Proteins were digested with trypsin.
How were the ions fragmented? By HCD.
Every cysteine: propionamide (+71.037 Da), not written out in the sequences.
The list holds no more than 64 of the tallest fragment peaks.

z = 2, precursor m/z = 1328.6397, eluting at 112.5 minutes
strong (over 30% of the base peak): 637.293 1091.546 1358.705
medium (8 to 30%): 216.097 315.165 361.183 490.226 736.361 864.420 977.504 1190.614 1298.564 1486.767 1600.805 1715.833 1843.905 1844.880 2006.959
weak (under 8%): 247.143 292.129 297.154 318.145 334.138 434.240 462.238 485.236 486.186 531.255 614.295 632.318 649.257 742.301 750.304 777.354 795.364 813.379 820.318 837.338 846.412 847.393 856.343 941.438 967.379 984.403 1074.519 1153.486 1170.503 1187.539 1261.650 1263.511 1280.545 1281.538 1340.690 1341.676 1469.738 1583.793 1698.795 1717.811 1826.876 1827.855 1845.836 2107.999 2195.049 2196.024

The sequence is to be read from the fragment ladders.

The precursor appears at m/z 1328.6397 with charge 2+; its neutral mass is 2655.265 Da.

Start at 19.018 (water plus a proton) and follow the y series from the C-terminus:
y 361.183: +342.165 = a gap that may be R + W (this step gives no order)
y 490.226: +129.043 = E
y 637.293: +147.067 = F
y 736.361: +99.068 = V
y 864.420: +128.059 = Q
y 977.504: +113.084 = L/I
y 1091.546: +114.042 = N
y 1190.614: +99.068 = V
y 1261.650: +71.036 = A
y 1358.705: +97.055 = P
y 1486.767: +128.062 = Q
y 1600.805: +114.038 = N
y 1715.833: +115.028 = D
y 1843.905: +128.072 = Q
y 2006.959: +163.054 = Y
y 2107.999: +101.040 = T
y 2195.049: +87.050 = S
Interval from the last y ion to the full peptide (MH+): 461.22 = an unresolved gap

The b ions, taken from the N-terminus, build up from a proton (1.007):
b2 216.097: +215.090 = a gap that may be N + T, or Q + S (this step gives no order)
b3 315.165: +99.068 = V
b4 462.238: +147.073 = F
b 813.379: +351.141 = an unresolved gap
b 941.438: +128.059 = Q
b 1170.503: +229.065 = a gap that may be D + N (this step gives no order)
b 1298.564: +128.061 = Q

Reading, N- to C-terminus: {215.090}VFSTYQDNQPAVNLQVFE{342.165} (unresolved stretches are given as masses). L = Leu or Ile.

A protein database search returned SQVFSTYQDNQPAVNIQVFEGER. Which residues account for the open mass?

SQ weighs 215.091, for the gap of 215.090.
GER weighs 342.165, for the gap of 342.165.
Its calculated mass is 2655.257 Da, and the precursor gives 2655.265.

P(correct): 0.99
Marked peaks:
y3: 361.183
y4: 490.226
y5: 637.293
y6: 736.361
y7: 864.420
y8: 977.504
y9: 1091.546
y10: 1190.614
y11: 1261.650
y12: 1358.705
y13: 1486.767
y14: 1600.805
y15: 1715.833
y16: 1843.905
y17: 2006.959
y18: 2107.999
y19: 2195.049
b2: 216.097
b3: 315.165
b4: 462.238
b7: 813.379
b8: 941.438
b10: 1170.503
b11: 1298.564
y7-H2O: 846.412
y7-NH3: 847.393
y9-NH3: 1074.519
y12-H2O: 1340.690
y12-NH3: 1341.676
y13-NH3: 1469.738
y14-NH3: 1583.793
y15-NH3: 1698.795
y16-NH3: 1826.876
b3-H2O: 297.154
b5-H2O: 531.255
b7-H2O: 795.364
b10-NH3: 1153.486
b11-H2O: 1280.545
b11-NH3: 1281.538
a4: 434.240
int VF: 247.143
int YQ: 292.129
int FEG: 334.138